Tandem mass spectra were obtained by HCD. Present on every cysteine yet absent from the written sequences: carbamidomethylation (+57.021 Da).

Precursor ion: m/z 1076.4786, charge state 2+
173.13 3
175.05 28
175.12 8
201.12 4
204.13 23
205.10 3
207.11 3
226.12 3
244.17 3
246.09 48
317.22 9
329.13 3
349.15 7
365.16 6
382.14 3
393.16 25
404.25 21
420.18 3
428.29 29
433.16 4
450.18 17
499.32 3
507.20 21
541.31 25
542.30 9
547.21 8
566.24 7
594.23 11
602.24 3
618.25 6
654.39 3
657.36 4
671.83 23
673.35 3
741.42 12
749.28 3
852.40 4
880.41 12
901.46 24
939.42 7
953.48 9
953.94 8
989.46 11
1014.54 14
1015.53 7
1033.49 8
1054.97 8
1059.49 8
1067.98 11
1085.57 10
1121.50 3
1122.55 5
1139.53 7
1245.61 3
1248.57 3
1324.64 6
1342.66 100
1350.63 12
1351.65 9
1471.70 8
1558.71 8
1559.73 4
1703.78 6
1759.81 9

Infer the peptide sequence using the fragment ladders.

The precursor, m/z 1076.4786 with charge state 2+, has neutral mass 2150.943 Da.

y ladder from the C-terminus, baseline water + proton = 19.018:
y2 204.13: +185.11 = possibly G + K
y3 317.22: +113.09 = L/I
y4 404.25: +87.03 = S
y5 541.31: +137.06 = H
y6 654.39: +113.08 = L/I
y7 741.42: +87.03 = S
y8 901.46: +160.04 = C(+57.02)
y9 1014.54: +113.08 = L/I
y10 1085.57: +71.03 = A
y11 1245.61: +160.04 = C(+57.02)
y12 1342.66: +97.05 = P
y13 1471.70: +129.04 = E
y ion 1759.81: +288.11 = possibly C(+57.02) + K
Last y -> MH+ (whole peptide): 392.14 = a gap of unknown composition

b series, reading in from the N-terminus, initial value a proton (1.007):
b ion 175.05: +174.04 = a gap of unknown composition
b ion 246.09: +71.04 = A
b ion 393.16: +147.07 = F
b ion 450.18: +57.02 = G
b ion 507.20: +57.02 = G
b ion 594.23: +87.03 = S

Between the cleavages of b 594.23 and y 1471.70, by the precursor mass: 87.03 = S

What the steps support is [174.04]AFGGSSEPCALCSLHSL[185.11]; they leave the rest open. L stands for leucine or isoleucine, which have the same mass.

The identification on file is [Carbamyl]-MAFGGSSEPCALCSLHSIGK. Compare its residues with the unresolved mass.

174.04: [Carbamyl]-M, 174.046 by calculation
185.11: GK, 185.116 by calculation
Total: 2150.955 Da calculated, 2150.943 Da from the precursor.

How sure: 99%
Fragment matches: y12 1342.66; b2 246.09; b1 175.05; b3 393.16; y5 541.31; y8 901.46; y12 2+ 671.83; y2 204.13; b5 507.20; y4 404.25; b4 450.18; y9 1014.54; y7 741.42; y17 2+ 880.41; y19 2+ 989.46; b6 594.23; y10 1085.57; y3 317.22; y17 1759.81; y13 1471.70; y18 2+ 953.94; internal FGGS 349.15; a6 566.24; y12-H2O 1324.64; a3 365.16; internal SL 201.12; y11 1245.61; internal PCALC 602.24; internal SL-CO 173.13; internal PCA 329.13; y6 654.39; internal FG 205.10